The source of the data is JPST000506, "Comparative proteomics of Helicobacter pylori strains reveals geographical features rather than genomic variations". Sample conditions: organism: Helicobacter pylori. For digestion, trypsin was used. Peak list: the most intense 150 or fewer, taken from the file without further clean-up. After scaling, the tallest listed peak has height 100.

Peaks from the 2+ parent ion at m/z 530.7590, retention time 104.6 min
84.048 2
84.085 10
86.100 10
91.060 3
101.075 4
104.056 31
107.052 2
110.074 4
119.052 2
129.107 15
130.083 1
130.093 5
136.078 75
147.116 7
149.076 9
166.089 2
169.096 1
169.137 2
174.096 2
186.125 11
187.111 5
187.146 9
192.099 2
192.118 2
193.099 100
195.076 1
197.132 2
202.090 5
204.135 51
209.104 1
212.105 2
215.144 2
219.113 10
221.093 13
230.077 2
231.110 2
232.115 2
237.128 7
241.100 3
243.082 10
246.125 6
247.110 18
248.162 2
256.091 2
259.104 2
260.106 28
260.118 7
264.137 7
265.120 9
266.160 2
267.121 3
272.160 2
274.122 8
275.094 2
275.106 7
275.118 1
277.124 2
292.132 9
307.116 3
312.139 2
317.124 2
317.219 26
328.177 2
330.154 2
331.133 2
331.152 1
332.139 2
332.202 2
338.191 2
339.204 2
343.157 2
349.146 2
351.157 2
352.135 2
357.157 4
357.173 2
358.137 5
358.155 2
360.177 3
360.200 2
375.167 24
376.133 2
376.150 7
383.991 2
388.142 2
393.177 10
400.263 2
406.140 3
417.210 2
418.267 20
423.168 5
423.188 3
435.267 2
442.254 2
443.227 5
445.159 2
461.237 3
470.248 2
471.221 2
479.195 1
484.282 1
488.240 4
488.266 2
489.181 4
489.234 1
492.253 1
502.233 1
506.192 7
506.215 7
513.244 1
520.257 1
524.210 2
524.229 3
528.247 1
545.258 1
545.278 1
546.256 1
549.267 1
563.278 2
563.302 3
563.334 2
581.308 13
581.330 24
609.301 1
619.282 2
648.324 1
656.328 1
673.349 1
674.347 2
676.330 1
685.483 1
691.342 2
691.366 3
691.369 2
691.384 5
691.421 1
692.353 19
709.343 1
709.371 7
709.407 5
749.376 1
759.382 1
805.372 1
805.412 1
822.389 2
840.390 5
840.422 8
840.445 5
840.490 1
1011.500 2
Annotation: imm. Y = 136.078, y2-18 = 186.125, y2-17 = 187.111, a2 = 193.099, y2 = 204.135, b2 = 221.093, int YT-18 = 247.110, int MQ = 260.106, int QY-28 = 264.137, int YT = 265.120, int TIG = 272.160, int QY = 292.132, y3 = 317.219, b3 = 352.135, int QYT-18 = 375.167, int QYT = 393.177, y4 = 418.267, int YMQ = 423.168, y5 = 581.330, y6-18 = 691.384
Candidate: GYMQYTIGK, secure
Modifications: none | Cleavages seen: 6 of 8 | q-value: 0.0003 | Protein match: tRNA-specific 2-thiouridylase MnmA (mnmA, O25893) | Protein positions: 226-234 | Protein's organism: Helicobacter pylori | Stretches of unproven order: G1-Y2, G8-K9